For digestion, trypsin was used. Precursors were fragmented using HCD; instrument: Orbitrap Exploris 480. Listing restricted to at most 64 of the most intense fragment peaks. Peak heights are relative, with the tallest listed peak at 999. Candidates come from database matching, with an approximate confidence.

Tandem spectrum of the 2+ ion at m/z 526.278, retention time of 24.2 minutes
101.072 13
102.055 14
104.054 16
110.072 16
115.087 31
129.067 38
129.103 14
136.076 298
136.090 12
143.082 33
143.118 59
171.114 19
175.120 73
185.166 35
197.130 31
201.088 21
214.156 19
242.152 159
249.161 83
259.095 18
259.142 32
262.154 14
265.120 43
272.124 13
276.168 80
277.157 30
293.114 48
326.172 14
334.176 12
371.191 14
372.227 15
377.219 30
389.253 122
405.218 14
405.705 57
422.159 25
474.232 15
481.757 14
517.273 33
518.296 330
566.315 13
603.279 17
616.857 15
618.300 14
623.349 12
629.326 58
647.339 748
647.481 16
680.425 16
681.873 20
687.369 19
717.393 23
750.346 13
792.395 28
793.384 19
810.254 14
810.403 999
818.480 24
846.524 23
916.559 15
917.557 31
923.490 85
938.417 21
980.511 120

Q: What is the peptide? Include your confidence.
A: AGLYEEITR
Confidence in the match: 0.99
Competing matches: none

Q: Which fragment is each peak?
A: 101.07 [a2], 102.06 [imm E], 129.07 [b2], 136.08 [imm Y], 143.12 [int GL-CO], 171.11 [int GL], 175.12 [y1], 214.16 [a3], 242.15 [b3], 249.16 [int LY-CO], 259.10 [int EE], 259.14 [y2-NH3], 265.12 [int YE-CO], 276.17 [y2], 277.16 [int LY], 293.11 [int YE], 334.18 [int GLY], 372.23 [y3-NH3], 377.22 [a4], 389.25 [y3], 405.22 [b4], 405.71 [y6++], 422.16 [int YEE], 481.76 [y8-H2O++], 517.27 [parent-H2O++], 518.30 [y4], 629.33 [y5-H2O], 647.34 [y5], 792.40 [y6-H2O], 793.38 [y6-NH3], 810.40 [y6], 923.49 [y7], 980.51 [y8]

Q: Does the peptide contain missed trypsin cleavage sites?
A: The peptide contains none.

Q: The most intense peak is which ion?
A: At m/z 810.403 the ion is y6, which denotes the last 6 residues (YEEITR), charge 1+.

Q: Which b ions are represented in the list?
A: b2, b3 and b4.